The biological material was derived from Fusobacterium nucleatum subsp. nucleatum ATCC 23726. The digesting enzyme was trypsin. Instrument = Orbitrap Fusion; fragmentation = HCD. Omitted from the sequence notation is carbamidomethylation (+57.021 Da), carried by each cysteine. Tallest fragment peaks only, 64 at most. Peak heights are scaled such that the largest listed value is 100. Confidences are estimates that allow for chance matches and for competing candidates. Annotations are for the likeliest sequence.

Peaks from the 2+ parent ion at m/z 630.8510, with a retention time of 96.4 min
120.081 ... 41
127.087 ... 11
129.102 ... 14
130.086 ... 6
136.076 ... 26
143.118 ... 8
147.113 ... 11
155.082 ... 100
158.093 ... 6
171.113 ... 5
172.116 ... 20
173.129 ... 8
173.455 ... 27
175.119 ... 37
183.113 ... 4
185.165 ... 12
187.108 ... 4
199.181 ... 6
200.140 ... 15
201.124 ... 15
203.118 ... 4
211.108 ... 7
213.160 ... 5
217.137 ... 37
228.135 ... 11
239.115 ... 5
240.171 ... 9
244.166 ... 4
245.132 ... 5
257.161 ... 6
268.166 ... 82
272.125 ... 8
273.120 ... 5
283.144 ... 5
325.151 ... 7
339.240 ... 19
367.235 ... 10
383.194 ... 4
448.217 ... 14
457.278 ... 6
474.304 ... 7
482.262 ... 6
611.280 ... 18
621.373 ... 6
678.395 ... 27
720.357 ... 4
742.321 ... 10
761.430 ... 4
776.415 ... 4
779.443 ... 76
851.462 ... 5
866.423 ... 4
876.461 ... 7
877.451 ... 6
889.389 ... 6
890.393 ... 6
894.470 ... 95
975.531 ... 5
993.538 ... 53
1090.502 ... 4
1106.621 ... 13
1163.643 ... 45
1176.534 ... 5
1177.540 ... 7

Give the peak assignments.
175.119 is y1, 474.304 is y4, 621.373 is y5, 678.395 is y6, 779.443 is y7, 894.470 is y8, 993.538 is y9, 1106.621 is y10, 1163.643 is y11, 155.082 is b2, 268.166 is b3, 367.235 is b4, 482.262 is b5, 158.093 is y1-NH3, 257.161 is y2-NH3, 457.278 is y4-NH3, 761.430 is y7-H2O, 876.461 is y8-H2O, 877.451 is y8-NH3, 975.531 is y9-H2O, 127.087 is a2, 240.171 is a3, 339.240 is a4, 143.118 is internal GL-CO, 171.113 is internal GL, 173.129 is internal SL-CO, 183.113 is internal SL-H2O, 185.165 is internal LV-CO, 201.124 is internal SL, 213.160 is internal LV, 120.081 is immonium F

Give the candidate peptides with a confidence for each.
PGLVDTGFSLVR (0.99)

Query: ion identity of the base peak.
The peak at m/z 155.082 comes from b2, that is, the first 2 residues (PG), charge 1+.